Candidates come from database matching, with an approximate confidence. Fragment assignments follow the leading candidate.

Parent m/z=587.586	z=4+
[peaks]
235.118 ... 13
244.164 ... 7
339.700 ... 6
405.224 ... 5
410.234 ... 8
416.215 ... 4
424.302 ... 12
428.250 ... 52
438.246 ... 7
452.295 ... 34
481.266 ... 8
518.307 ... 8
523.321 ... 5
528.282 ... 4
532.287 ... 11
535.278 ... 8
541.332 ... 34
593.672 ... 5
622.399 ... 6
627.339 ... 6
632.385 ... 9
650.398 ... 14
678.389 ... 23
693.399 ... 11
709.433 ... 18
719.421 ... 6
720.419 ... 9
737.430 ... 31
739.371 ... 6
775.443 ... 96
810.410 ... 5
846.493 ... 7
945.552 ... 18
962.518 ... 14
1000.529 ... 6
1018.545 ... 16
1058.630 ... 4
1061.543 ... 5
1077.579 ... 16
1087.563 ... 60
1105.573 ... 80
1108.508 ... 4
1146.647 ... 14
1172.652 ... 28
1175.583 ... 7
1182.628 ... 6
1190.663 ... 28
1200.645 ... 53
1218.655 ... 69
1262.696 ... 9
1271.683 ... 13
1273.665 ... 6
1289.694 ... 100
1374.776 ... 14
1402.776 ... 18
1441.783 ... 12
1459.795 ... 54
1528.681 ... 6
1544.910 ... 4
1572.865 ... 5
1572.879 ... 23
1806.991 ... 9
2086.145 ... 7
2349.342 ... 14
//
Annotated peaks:
* 235.118 = int(PH)
* 244.164 = y2
* 339.700 = y6(2+)
* 405.224 = int(GLPH)
* 410.234 = y4-H2O
* 424.302 = a4
* 428.250 = y4
* 452.295 = b4
* 481.266 = b9(2+)
* 523.321 = y5-H2O
* 532.287 = int(PHLPS)
* 541.332 = y5
* 622.399 = a6
* 632.385 = b6-H2O
* 650.398 = b6
* 678.389 = y6
* 709.433 = a7
* 719.421 = b7-H2O
* 737.430 = b7
* 775.443 = y7
* 945.552 = y9
* 1000.529 = b10-H2O
* 1018.545 = b10
* 1058.630 = y10
* 1077.579 = a11
* 1087.563 = b11-H2O
* 1105.573 = b11
* 1190.663 = a12
* 1200.645 = b12-H2O
* 1218.655 = b12
* 1271.683 = b13-H2O
* 1289.694 = b13
* 1374.776 = a14
* 1402.776 = b14
* 1441.783 = b15-H2O
* 1459.795 = b15
* 1572.879 = b16
* 1806.991 = b18
* 2086.145 = b21-H2O
Best match: RVPVPTSHSGSLALGLPHLPSPK
Conf.: almost certain
PTMs: none
Molecular formula: C106H175N31O29
Monoisotopic mass: 2346.3172 Da
Protein: Coiled-coil domain-containing protein 28B (Ccdc28b, Q8CEG5)
Residues: 26-48
Protein's organism: Mus musculus
Neutral mass: 2346.315 Da

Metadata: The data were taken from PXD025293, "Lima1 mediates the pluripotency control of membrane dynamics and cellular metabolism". The sample derives from Mus musculus. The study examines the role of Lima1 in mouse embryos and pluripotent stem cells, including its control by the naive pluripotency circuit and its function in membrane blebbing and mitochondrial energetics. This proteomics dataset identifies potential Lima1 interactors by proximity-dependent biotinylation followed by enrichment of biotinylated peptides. Sample details: treatment: proximity-dependent biotinylation of Lima1 interactors; extract: anti-biotin antibody enrichment of biotinylated peptides. The proteins were cleaved with trypsin. The peptides were measured on timsTOF Pro. Fragments with a clear isotope pattern were recalculated as singly charged ions.